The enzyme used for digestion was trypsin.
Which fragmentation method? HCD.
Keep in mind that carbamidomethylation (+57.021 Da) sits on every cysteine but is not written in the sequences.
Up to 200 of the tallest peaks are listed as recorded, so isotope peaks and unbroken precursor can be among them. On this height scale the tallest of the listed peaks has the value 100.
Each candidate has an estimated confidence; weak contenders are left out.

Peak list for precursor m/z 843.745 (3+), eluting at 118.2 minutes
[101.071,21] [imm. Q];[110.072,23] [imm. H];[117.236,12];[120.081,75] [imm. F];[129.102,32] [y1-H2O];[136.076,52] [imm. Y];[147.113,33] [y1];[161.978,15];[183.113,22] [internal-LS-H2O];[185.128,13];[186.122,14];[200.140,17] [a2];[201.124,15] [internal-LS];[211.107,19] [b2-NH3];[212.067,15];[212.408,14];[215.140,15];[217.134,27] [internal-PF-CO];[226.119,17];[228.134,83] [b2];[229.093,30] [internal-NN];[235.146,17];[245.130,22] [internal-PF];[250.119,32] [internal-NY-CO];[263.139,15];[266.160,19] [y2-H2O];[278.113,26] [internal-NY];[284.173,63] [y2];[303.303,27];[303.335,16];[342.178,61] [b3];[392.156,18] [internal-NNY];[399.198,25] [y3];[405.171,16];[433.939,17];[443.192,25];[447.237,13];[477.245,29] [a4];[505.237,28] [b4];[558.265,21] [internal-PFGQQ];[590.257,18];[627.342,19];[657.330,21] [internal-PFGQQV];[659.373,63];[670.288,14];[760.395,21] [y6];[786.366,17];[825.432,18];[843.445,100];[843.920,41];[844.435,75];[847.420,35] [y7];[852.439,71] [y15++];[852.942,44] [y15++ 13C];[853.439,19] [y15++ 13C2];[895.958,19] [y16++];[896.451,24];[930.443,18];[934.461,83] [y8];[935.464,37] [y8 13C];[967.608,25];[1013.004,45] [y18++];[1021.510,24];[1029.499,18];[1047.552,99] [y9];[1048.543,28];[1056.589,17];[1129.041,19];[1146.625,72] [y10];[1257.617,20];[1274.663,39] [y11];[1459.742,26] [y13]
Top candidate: LNNYFSSPFGQQVLSSTFLDHK - fairly confident, 90%
Share of listed intensity explained: 63%; Backbone bonds with an ion: 15 of 21; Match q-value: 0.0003; Order taken from the database: L1-N2, F5-S6, P8-F9, G10-Q11, T17-L19